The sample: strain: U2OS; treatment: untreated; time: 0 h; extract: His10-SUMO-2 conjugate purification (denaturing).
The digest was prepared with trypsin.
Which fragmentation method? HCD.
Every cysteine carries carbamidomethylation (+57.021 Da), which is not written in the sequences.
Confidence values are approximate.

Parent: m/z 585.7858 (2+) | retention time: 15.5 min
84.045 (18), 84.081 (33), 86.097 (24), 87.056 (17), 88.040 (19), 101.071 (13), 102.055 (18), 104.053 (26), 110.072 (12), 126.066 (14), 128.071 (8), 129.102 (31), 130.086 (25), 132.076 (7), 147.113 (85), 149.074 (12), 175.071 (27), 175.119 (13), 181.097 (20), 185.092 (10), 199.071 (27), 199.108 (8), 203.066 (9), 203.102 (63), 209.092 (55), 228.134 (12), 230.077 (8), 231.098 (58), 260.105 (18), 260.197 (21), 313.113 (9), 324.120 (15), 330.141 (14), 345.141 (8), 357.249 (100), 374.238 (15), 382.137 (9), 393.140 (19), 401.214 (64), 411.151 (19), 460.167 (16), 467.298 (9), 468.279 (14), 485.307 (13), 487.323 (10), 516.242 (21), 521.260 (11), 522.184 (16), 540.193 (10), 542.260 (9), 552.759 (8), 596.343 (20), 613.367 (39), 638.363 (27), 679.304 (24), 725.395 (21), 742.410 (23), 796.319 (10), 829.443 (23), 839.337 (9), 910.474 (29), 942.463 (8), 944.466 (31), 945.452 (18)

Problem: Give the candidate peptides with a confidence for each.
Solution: EPDSEQQPLK
Certainty: secure, 99%

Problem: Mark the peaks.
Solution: imm. E-H2O = 84.045, imm. K-NH3 = 84.081, imm. L/I = 86.097, imm. D = 88.040, imm. Q = 101.071, a1 = 102.055, y1-H2O = 129.102, y1-NH3 = 130.086, y1 = 147.113, internal DS-CO = 175.071, a2 = 199.108, internal DS = 203.066, b2-H2O = 209.092, y2 = 260.197, b3-H2O = 324.120, internal SEQ = 345.141, y3 = 357.249, b4-H2O = 411.151, internal DSEQ = 460.167, y4-H2O = 467.298, y4-NH3 = 468.279, y4 = 485.307, y9(2+) = 521.260, b5-H2O = 540.193, y5-NH3 = 596.343, y5 = 613.367, y6 = 742.410, y7 = 829.443, y8 = 944.466

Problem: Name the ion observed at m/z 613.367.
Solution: The peak at m/z 613.367 is y5: the last 5 residues (QQPLK), charge 1+.